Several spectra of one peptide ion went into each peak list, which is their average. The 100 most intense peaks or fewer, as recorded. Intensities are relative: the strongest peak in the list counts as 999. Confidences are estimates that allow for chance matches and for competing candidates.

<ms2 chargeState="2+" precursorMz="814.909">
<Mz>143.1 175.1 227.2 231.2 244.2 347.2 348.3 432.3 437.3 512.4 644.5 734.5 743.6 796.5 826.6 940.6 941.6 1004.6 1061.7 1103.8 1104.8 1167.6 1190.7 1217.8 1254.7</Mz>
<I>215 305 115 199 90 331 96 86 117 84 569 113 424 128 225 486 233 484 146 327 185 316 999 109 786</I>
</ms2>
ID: FGAVSYNM(+15.99)VLDALGR
Reliability: 90%
Modified residues: oxidation on M8
Explained intensity: 45%
Cleavages seen: 6 of 14
Order taken from the database: F1-V4, N7-M8, L10-G14
Fragment ions:
ion	m/z
y1	175.1
y6	644.5
y7	743.6
y9	1004.6
y10	1167.6
y11	1254.7
a4	347.2

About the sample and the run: Species: Zea mays. The spectra were recorded with HCD fragmentation. Low-resolution MS/MS; allow 0.5 m/z on fragment masses.